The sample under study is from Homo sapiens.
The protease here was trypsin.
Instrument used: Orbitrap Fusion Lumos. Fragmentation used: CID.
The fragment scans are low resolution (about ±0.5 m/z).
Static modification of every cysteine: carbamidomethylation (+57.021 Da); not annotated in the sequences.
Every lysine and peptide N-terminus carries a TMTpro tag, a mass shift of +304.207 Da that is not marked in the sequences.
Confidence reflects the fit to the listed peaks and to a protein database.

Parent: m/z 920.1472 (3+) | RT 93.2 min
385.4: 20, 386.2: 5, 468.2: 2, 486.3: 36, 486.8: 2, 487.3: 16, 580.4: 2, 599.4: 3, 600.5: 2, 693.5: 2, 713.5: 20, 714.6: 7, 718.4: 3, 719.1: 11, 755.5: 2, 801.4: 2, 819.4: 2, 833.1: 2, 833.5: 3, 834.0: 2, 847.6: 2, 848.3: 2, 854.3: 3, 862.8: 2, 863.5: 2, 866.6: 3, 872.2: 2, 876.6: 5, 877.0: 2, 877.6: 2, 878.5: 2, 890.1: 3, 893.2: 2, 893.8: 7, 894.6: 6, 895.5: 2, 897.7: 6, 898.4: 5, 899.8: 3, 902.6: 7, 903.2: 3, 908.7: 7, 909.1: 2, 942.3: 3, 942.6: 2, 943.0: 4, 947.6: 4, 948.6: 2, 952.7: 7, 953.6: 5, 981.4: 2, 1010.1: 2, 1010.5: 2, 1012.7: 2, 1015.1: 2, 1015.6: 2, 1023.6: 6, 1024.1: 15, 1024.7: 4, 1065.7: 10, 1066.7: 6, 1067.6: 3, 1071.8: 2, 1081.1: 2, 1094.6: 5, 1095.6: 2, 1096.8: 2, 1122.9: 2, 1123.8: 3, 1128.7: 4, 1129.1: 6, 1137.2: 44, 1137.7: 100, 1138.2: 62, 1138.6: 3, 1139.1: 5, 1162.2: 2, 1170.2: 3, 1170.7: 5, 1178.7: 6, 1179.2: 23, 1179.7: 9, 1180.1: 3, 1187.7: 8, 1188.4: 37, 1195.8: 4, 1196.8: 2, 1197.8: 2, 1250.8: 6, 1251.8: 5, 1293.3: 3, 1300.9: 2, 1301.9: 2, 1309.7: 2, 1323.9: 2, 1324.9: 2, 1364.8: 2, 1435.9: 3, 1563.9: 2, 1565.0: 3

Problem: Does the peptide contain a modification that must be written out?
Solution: Yes, the peptide has oxidation on M13.

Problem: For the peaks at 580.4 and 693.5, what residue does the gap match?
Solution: A residue mass of 113.1, that of leucine or isoleucine (L/I), matches the observed gap of 113.1.

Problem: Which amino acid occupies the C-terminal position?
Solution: R, that is, arginine.

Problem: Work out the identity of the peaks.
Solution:
385.4 y3
486.3 y4
599.4 y5
713.5 y6
876.6 y7
947.6 y8
1094.6 y9
1195.8 y10
847.6 y15^2
580.4 b2
693.5 b3
952.7 b5
1065.7 b6
1122.9 b7
1250.8 b8
1364.8 b9
1435.9 b10
833.1 b12^2
1137.2 b17^2
386.2 y3 iso1
714.6 y6 iso1
948.6 y8 iso1
1066.7 b6 iso1
1095.6 y9 iso1
1196.8 y10 iso1
1251.8 b8 iso1

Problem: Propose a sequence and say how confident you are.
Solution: FQLCVLGQNAQTM(+15.99)AYNITPLR (99%)

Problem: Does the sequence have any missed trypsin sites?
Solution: None present.

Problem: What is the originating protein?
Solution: Cold shock domain-containing protein E1 (CSDE1, O75534), residues 654 to 674.